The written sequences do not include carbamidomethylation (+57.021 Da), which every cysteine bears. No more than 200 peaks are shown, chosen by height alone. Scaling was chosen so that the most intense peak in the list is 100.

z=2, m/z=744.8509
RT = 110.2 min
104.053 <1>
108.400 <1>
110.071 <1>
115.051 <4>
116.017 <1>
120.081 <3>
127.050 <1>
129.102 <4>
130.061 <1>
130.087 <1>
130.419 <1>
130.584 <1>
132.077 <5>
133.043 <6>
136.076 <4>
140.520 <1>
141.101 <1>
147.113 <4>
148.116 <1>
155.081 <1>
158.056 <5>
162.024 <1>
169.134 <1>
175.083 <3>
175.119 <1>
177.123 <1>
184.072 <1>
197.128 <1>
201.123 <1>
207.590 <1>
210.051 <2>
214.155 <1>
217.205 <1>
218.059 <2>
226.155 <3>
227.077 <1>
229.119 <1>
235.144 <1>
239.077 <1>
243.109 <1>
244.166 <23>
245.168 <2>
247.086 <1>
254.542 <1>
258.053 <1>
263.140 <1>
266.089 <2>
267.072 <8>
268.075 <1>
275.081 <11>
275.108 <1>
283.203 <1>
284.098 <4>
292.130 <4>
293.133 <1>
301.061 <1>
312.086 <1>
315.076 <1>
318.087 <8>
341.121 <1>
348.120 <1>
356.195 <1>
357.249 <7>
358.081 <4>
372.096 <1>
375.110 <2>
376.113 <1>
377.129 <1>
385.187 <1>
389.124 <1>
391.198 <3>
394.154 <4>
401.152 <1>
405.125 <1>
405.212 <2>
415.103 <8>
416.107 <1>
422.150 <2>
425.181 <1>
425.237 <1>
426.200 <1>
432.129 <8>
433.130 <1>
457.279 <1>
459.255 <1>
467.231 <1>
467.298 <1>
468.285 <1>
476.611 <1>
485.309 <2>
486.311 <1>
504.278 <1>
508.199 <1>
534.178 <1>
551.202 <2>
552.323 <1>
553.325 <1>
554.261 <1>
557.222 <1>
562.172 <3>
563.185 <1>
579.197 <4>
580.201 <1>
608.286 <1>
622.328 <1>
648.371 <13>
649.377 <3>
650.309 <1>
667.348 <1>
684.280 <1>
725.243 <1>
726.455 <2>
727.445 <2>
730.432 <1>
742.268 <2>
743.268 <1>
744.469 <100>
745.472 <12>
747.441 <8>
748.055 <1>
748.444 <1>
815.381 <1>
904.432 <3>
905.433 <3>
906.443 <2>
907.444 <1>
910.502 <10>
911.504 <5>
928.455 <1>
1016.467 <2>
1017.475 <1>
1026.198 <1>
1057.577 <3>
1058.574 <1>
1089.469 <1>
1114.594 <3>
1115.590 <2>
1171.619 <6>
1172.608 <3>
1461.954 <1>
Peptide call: (carb)-NCGGFYVYQLPK
Conf.: fairly high, 90%
Mods: carbamylation on the N-terminus
Chemical formula: C68H97N17O19S
Mass error: +0.3 ppm
Explained intensity: 50%
Cleavages seen: 11 of 11
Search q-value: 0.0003
Measured neutral mass: 1487.687 Da
Ion assignments:
mz,ion
115.05,internal GG
120.08,immonium F
129.10,y1-H2O
130.06,a1
130.09,y1-NH3
133.04,immonium C(cam)
136.08,immonium Y
147.11,y1
148.12,y1 13C
158.06,b1
218.06,internal CG
226.16,y2-H2O
235.14,internal YV-CO
244.17,y2
245.17,y2 13C
263.14,internal YV
275.08,internal CGG
292.13,internal YQ
293.13,internal YQ 13C
301.06,b2-NH3
318.09,b2
357.25,y3
358.08,b3-NH3
375.11,b3
376.11,b3 13C
391.20,internal VYQ
405.21,internal YQL
415.10,b4-NH3
416.11,b4-NH3 13C
422.15,internal CGGF
425.18,internal GGFY
426.20,internal YVY
432.13,b4
433.13,b4 13C
467.23,internal GFYV
467.30,y4-H2O
468.29,y4-NH3
485.31,y4
486.31,y4 13C
551.20,a5
554.26,internal YVYQ
562.17,b5-NH3
579.20,b5
580.20,b5 13C
648.37,y5
649.38,y5 13C
742.27,b6
743.27,b6 13C
747.44,y6
748.44,y6 13C
910.50,y7
911.50,y7 13C
1057.58,y8
1058.57,y8 13C
1114.59,y9
1115.59,y9 13C
1171.62,y10

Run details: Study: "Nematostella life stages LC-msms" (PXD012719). The sample derives from Nematostella vectensis. The proteins underwent trypsin digestion. The peptide ions were fragmented by HCD; the mass spectrometer was Q Exactive.